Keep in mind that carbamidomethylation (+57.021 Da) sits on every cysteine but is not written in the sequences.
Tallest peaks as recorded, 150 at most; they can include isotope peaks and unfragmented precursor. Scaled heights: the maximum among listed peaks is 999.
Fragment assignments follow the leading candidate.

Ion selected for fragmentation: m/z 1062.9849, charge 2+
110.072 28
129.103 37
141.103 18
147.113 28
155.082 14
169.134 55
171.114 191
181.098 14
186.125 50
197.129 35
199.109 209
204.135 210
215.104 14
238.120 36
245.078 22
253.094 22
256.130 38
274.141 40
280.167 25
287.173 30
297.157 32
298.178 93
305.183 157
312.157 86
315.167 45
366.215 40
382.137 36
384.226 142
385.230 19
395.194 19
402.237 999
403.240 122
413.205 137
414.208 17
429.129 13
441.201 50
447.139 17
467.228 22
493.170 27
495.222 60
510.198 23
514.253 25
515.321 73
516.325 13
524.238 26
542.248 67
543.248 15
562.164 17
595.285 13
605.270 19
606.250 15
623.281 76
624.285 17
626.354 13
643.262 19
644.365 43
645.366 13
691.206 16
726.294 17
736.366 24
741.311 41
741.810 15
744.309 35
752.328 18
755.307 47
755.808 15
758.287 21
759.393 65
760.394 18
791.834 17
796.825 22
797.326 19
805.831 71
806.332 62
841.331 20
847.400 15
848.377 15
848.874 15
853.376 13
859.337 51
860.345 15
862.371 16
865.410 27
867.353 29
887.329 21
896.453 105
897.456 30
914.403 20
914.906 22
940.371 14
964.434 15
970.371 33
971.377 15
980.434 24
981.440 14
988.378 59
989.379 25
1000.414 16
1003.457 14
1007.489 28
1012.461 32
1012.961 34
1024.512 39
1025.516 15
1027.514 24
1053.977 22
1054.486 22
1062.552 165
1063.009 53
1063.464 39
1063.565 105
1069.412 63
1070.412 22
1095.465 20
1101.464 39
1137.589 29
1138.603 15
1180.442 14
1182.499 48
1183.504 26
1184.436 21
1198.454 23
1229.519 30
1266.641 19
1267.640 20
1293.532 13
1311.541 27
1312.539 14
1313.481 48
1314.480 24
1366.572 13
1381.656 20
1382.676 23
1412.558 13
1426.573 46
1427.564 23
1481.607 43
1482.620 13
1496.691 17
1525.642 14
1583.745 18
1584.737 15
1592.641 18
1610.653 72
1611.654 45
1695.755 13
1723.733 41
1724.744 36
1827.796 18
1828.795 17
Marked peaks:
- y1 +K, 147.113
- y2 +G, 204.135
- y3 +T, 305.183
- y4 +P, 402.237
- y5 +I, 515.321
- y6 +E, 644.365
- y7 +D, 759.393
- y8 +H, 896.453
- y9 +Q, 1024.512
- y10 +I, 1137.589
- y11 +E, 1266.641
- y12 +D, 1381.656
- y13 +D, 1496.691
- y16 +DES, 1827.796
- y16++, 914.403
- y18++ +PV, 1012.461
- b2 +TP, 199.109
- b3 +V, 298.178
- b4 +D, 413.205
- b5 +E, 542.248
- b7 +SD, 744.309
- b8 +D, 859.337
- b9 +E, 988.378
- b10 +I, 1101.464
- b11 +Q, 1229.519
- b12 +H, 1366.572
- b13 +D, 1481.607
- b13++, 741.311
- b14 +E, 1610.653
- b14++, 805.831
- b15 +I, 1723.733
- b15++, 862.371
- y1-H2O, 129.103
- y2-H2O, 186.125
- y3-H2O, 287.173
- y4-H2O, 384.226
- y6-H2O, 626.354
- y9-NH3, 1007.489
- y15-NH3, 1695.755
- y15-NH3++, 848.377
- y18-H2O++, 1003.457
- b2-H2O, 181.098
- b3-H2O, 280.167
- b4-H2O, 395.194
- b5-H2O, 524.238
- b7-H2O, 726.294
- b8-H2O, 841.331
- b9-H2O, 970.371
- b14-H2O, 1592.641
- b14-H2O++, 796.825
- a2, 171.114
- a5, 514.253
- p-H2O++, 1053.977
- int PV-CO, 169.134
- int PV, 197.129
- int VD, 215.104
- int PTG-H2O, 238.120
- int DE, 245.078
- int HD, 253.094
- int PTG, 256.130
- int PVD, 312.157
- int HDE, 382.137
- int PVDE, 441.201
- int DESD, 447.139
- int HDEI, 495.222
- int QHDE, 510.198
- int PVDESD, 643.262
- Imm-H, 110.072
- y4-H2O isotope, 385.230
- y4 isotope, 403.240
- b4 isotope, 414.208
- y5 isotope, 516.325
- b5 isotope, 543.248
- y6 isotope, 645.366
- b13++ isotope, 741.810
- y7 isotope, 760.394
- b14-H2O++ isotope, 797.326
- b14++ isotope, 806.332
- y15-NH3++ isotope, 848.874
- b8 isotope, 860.345
- y8 isotope, 897.456
- y16++ isotope, 914.906
- b9-H2O isotope, 971.377
- b9 isotope, 989.379
- y18++ isotope, 1012.961
- y9 isotope, 1025.516
- p-H2O++ isotope, 1054.486
- y11 isotope, 1267.640
- b13 isotope, 1482.620
- b14 isotope, 1611.654
- b15 isotope, 1724.744
- y16 isotope, 1828.795
First choice: TPVDESDDEIQHDEIPTGK (confident)
Mods: none; Molecular formula: C88H137N23O38; Calculated mass: 2123.9495 Da; Error: +2.7 ppm; Share of listed intensity explained: 74%; Backbone bonds with an ion: 18 of 18; Observed mass: 2123.955 Da

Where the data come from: The sample was sourced from Homo sapiens. Conditions of this sample: clinical group: histologically normal; time: adult; material: heart; extract: basic reversed-phase peptide fractionation; method: basic reversed-phase fractionation, LTQ Orbitrap Velos; fraction: 20. The proteins underwent trypsin digestion. Precursor fragmentation: HCD.